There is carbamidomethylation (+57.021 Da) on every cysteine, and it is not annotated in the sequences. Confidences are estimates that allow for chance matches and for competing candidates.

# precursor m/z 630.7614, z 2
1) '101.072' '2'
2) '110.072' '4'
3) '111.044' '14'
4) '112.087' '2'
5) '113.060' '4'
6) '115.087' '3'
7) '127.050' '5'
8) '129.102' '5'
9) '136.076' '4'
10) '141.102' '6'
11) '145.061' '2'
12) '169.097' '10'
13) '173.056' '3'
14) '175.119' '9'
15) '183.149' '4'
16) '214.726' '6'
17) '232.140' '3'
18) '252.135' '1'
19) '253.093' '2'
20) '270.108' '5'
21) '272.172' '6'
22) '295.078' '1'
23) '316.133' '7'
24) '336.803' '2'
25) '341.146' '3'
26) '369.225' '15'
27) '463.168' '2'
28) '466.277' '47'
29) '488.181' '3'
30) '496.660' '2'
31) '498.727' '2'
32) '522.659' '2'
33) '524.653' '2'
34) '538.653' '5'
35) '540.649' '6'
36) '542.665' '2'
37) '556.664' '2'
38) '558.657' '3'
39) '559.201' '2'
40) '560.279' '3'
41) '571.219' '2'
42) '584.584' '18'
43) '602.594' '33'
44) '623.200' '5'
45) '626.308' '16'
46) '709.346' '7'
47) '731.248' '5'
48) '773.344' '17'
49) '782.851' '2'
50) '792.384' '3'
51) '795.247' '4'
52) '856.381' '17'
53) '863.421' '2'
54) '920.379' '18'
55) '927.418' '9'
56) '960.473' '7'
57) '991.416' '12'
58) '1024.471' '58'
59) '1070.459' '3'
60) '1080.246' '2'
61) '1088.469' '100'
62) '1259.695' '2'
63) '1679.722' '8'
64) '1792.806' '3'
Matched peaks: {"Imm-R-NH3": 112.087, "int(PA-CO)": 141.102, "a2+": 145.061, "int(PA)": 169.097, "b2+": 173.056, "y1+": 175.119, "b3+": 270.108, "y2+": 272.172, "int(M[+15.9949]M[+15.9949])": 295.078, "int(PAM[+15.9949])": 316.133, "b4+": 341.146, "y3+": 369.225, "int(PAM[+15.9949]M[+15.9949])": 463.168, "y4+": 466.277, "b5+": 488.181, "b6-CH4SO+": 571.219, "int(PAM[+15.9949]M[+15.9949]C)": 623.200, "y5+": 626.308, "y6-CH4SO+": 709.346, "b7-CH4SO+": 731.248, "y6+": 773.344, "b7+": 795.247, "y7-CH4SO+": 856.381, "y7+": 920.379, "y8-CH4SO+": 927.418, "y8+": 991.416, "y9-CH4SO+": 1024.471, "y9+": 1088.469}
Candidates:
1) GDPAM[+15.9949]M[+15.9949]CPPPR [confident, 99%]
PTMs: oxidation on M5 and oxidation on M6
Molecular formula: C50H81N15O17S3
Calculated monoisotopic mass: 1259.5097 Da
Mass error: -1.2 ppm
Explained intensity: 69%
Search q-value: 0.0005

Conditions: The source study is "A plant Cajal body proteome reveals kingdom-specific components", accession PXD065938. Material from Nicotiana benthamiana was analysed. The sample: material: leaf; extract: streptavidin-enriched biotinylated proteins; treatment: biotin labelling; method: Q Exactive HF, top7; pooled peak list. The digesting enzyme was trypsin. These are deconvoluted peaks, so an ion of higher charge, the precursor included, can appear at its 1+ m/z.